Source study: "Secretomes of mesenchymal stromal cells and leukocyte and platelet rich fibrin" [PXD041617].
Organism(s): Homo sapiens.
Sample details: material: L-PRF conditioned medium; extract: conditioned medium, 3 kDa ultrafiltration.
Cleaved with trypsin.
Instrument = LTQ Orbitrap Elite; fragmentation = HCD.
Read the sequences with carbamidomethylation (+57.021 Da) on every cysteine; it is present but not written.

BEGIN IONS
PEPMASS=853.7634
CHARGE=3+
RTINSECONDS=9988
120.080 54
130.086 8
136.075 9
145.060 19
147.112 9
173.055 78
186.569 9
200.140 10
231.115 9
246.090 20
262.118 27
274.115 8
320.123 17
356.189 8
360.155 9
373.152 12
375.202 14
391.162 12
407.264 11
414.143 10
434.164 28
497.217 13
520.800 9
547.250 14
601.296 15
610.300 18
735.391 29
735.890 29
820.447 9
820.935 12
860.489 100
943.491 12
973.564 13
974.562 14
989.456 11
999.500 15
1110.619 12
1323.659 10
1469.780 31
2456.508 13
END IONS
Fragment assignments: [(147.112, "y_1"), (407.264, "y_3"), (860.489, "y_7"), (973.564, "y_8"), (1110.619, "y_9"), (1469.780, "y_12"), (735.391, "y_12++"), (820.447, "y_14++"), (173.055, "b_1"), (320.123, "b_2"), (434.164, "b_3"), (547.250, "b_4"), (130.086, "y_1-NH3"), (145.060, "a_1"), (246.090, "NM internal"), (262.118, "FN internal"), (356.189, "NLQ internal"), (360.155, "PDF internal"), (375.202, "FNL internal"), (601.296, "PENLF internal"), (610.300, "PDFHI internal"), (120.080, "immonium F"), (735.890, "y_12++ 13C"), (974.562, "y_8 13C")]
Putative peptide: (carb)-EFNLQNMGLPDFHIPENLFLK (fairly high)
Molecular formula: C118H175N29O33S | Monoisotopic mass: 2558.2628 Da | Intensity explained: 77% | Bonds covered: 11 of 20 | Organism: Homo sapiens | Residues whose order the peaks leave open: Q5-M7, G8-L9, P10-F12, P15-L18, F19-L20